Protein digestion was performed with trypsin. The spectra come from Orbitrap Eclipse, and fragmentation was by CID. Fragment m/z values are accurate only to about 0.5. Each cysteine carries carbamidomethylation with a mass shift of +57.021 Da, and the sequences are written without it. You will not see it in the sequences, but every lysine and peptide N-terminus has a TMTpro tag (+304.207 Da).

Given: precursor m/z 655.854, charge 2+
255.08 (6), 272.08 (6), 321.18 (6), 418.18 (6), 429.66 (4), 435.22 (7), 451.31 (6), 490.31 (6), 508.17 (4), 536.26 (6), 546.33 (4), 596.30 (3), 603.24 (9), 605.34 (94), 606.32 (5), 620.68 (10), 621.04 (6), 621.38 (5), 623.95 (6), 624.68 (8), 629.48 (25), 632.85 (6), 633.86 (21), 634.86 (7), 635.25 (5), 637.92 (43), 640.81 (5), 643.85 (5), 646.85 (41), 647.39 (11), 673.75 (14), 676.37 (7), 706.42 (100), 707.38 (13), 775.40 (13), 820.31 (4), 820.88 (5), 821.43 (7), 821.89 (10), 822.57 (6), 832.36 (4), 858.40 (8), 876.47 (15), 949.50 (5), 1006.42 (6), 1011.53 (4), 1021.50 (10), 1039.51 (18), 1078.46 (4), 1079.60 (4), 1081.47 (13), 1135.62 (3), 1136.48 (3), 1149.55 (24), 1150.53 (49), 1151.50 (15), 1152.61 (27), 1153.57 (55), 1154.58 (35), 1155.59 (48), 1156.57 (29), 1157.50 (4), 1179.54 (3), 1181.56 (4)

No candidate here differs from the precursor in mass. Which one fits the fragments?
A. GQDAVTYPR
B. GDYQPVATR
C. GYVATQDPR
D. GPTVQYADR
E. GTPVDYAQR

GQDAVTYPR, candidate A. Number of matched b and y ions: 14 for A, 5 for B, 5 for C, 3 for D and 2 for E.

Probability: 0.99
Explained peaks:
706.42: y6
605.34: b3
646.85: prec-H2O²⁺
1039.51: b7
876.47: b6
775.40: b5
707.38: y6 13C
1021.50: b7-H2O
858.40: b6-H2O
435.22: y3
821.43: y7
676.37: b4
490.31: b2
272.08: y2
418.18: y3-NH3
255.08: y2-NH3
536.26: y4
606.32: b3 13C
949.50: y8
1011.53: a7